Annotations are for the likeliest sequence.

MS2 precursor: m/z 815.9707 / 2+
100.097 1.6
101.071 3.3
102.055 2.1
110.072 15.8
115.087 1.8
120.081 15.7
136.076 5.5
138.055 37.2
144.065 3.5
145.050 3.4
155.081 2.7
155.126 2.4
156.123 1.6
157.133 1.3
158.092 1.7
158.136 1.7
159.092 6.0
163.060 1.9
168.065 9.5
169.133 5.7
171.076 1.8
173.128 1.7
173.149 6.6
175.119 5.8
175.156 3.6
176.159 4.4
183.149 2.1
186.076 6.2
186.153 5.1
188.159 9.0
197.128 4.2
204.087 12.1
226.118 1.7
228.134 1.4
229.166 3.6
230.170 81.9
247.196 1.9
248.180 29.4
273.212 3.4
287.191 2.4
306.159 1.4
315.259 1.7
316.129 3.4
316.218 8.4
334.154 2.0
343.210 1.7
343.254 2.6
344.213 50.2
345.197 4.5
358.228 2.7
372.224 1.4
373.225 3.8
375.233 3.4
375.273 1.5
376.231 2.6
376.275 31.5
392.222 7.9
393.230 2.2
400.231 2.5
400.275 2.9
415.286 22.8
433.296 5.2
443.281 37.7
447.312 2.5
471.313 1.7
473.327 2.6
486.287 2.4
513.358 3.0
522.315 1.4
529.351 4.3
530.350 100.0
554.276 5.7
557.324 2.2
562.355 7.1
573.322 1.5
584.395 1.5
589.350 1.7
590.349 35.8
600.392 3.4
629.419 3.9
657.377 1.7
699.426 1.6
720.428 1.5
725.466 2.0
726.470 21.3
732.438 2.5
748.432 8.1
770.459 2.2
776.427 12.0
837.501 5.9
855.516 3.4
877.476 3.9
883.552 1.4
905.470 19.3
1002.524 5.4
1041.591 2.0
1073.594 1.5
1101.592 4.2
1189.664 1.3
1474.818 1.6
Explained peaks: [(376.275, "y1"), (433.296, "y2"), (530.350, "y3"), (629.419, "y4"), (726.470, "y5"), (855.516, "y6"), (1041.591, "y7"), (344.213, "b1"), (443.281, "b2"), (590.349, "b3"), (776.427, "b4"), (905.470, "b5"), (1002.524, "b6"), (1101.592, "b7"), (837.501, "y6-H2O"), (573.322, "b3-NH3"), (316.218, "a1"), (415.286, "a2"), (562.355, "a3"), (748.432, "a4"), (877.476, "a5"), (1073.594, "a7"), (155.081, "internal PG"), (169.133, "internal PV-CO"), (197.128, "internal PV"), (306.159, "internal FW-CO"), (316.129, "internal WE"), (334.154, "internal FW"), (102.055, "Imm-E"), (120.081, "Imm-F"), (159.092, "Imm-W"), (230.170, "cleaved tag")]
Candidate sequences:
1. [TMT6plex]-NVFWEPVPGK[TMT6plex] - very strong
PTMs: a TMT 6/10/11-plex tag on the N-terminus and a TMT 6/10/11-plex tag on K10; Formula: C73[13C]8H121N15[15N]2O18; Monoisotopic mass: 1629.9285 Da; Precursor mass error: -1.0 ppm; Explained intensity: 64%; Cleavages seen: 9 of 9; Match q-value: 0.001; Taxon: Homo sapiens

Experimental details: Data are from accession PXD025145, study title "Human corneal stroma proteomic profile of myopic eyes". Biological source: Homo sapiens. Recorded for this sample: run type: fraction series; material: corneal stroma tissue (surgical lenticule); clinical group: myopia; tmt channels: low myopia (3 pools) and high myopia (3 pools); fraction: fraction 14. Enzyme: trypsin. Instrument: Q Exactive (fragmentation by HCD).